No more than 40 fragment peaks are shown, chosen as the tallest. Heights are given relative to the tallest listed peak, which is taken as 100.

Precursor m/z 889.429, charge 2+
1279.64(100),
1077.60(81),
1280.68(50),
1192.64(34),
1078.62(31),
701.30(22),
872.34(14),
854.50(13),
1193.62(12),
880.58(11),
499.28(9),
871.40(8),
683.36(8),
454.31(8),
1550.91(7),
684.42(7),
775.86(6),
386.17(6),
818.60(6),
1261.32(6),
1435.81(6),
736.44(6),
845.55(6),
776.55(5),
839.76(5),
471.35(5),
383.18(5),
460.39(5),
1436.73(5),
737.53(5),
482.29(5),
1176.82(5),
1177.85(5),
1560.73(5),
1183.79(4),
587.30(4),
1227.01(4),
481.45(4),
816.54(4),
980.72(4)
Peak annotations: 460.39 (y4), 736.44 (y6), 1077.60 (y9), 1192.64 (y10), 1279.64 (y11), 1435.81 (y13), 775.86 (y14++), 499.28 (b5), 701.30 (b7), 1560.73 (b14), 383.18 (b4-NH3), 482.29 (b5-NH3), 683.36 (b7-H2O), 471.35 (a5), 880.58 (precursor-H2O++), 1078.62 (y9 iso1), 1193.62 (y10 iso1), 1280.68 (y11 iso1), 1436.73 (y13 iso1)
Likeliest peptide: LNDGVSDPDEYLEIAK (confidence 99%)
Elemental formula: C77H120N18O30 | Calculated monoisotopic mass: 1776.8418 Da | Share of listed intensity explained: 76% | Bond coverage: 8 of 15 | Measured neutral mass: 1776.843 Da

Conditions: The biological source of the sample is Bacillus subtilis subsp. subtilis str. 168. Recorded for this sample: strain: 168 trp+; material: cells; extract: trypsin digest; method: LTQ Orbitrap Elite, CID. Peptides were generated by digestion with trypsin. Spectra were acquired by CID fragmentation. Fragment masses are of low resolution, good to about 0.5 m/z.